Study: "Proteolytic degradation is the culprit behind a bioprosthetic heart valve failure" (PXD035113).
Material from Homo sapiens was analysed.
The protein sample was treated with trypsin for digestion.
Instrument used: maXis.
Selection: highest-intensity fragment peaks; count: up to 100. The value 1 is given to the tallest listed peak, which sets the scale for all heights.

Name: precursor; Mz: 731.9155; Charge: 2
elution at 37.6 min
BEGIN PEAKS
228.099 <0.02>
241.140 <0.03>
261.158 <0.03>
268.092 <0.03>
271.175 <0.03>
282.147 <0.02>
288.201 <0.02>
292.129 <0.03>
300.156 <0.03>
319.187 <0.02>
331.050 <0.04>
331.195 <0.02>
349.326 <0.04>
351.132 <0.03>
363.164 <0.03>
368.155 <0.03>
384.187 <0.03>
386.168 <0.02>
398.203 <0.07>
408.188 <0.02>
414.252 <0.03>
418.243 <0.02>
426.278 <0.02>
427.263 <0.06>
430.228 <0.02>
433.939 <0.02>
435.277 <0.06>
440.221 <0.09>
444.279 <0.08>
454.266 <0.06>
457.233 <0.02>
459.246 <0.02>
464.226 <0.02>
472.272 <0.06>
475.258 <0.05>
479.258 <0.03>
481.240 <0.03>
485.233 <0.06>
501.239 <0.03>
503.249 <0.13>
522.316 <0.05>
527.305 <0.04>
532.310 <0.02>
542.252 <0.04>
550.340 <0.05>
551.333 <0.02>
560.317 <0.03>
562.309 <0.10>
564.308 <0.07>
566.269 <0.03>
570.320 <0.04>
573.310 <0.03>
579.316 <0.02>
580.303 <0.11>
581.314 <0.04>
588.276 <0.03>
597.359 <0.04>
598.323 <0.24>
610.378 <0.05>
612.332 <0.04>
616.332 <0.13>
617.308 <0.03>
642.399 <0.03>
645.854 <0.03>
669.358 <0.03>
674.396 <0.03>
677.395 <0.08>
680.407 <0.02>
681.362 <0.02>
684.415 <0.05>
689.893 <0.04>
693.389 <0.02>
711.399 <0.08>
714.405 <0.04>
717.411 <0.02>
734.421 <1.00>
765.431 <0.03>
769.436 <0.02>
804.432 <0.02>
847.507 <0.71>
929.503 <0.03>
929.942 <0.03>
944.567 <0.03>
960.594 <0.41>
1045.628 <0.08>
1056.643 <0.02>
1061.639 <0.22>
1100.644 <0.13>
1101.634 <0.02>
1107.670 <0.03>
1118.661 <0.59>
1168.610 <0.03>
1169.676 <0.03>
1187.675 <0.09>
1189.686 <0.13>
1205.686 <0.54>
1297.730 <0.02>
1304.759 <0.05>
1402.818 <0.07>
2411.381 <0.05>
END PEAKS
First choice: GTVSGTLIGLEFIR, very high, 99%
PTMs: none
Cleavages seen: 11 of 13
Protein match: Proprotein convertase subtilisin/kexin type 9 (PCSK9, Q8NBP7)
Peaks accounted for:
- y6, 734.42
- y7, 847.51
- y10, 1118.66
- y11, 1205.69
- y8, 960.59
- b7-H2O, 598.32
- y9, 1061.64
- b6, 503.25
- b7, 616.33
- y10-H2O, 1100.64
- y11-H2O, 1187.68
- y5, 677.40
- b8-H2O, 711.40
- y4, 564.31
- y3, 435.28
- b6-H2O, 485.23
- y12, 1304.76
- y9-H2O++, 522.32
- internal GLE, 300.16
- b5-H2O, 384.19
- y2-NH3, 271.18
- y3-NH3, 418.24
- y10-NH3, 1101.63
- y2, 288.20
- internal GLE-H2O, 282.15